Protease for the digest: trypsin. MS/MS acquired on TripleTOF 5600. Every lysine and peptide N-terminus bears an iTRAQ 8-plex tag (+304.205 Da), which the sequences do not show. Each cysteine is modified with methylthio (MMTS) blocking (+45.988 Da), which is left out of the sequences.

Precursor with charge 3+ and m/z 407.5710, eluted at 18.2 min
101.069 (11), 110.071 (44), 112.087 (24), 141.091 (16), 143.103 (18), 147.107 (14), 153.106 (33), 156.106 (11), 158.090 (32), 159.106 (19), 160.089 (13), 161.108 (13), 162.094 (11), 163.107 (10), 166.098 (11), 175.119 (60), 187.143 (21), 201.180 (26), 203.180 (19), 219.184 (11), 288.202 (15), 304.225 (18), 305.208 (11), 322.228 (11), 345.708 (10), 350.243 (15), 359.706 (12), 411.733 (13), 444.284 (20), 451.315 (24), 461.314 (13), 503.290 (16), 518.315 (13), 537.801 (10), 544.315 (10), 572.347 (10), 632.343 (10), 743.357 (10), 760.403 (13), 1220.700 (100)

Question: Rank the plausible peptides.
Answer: RQESQLR, 99%

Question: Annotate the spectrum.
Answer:
immonium R-NH3: 112.087
y(1)-NH3: 158.090
y(1): 175.119
y(2): 288.202
b(3)++: 359.706
b(1): 461.314
y(4): 503.290
b(2)-NH3: 572.347
y(5): 632.343
y(6)-NH3: 743.357
y(6): 760.403
p: 1220.700

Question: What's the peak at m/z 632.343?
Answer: The signal at m/z 632.343 is annotated y(5): the last 5 residues (ESQLR), charge 1+.

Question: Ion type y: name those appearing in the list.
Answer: y1, y2, y4, y5 and y6.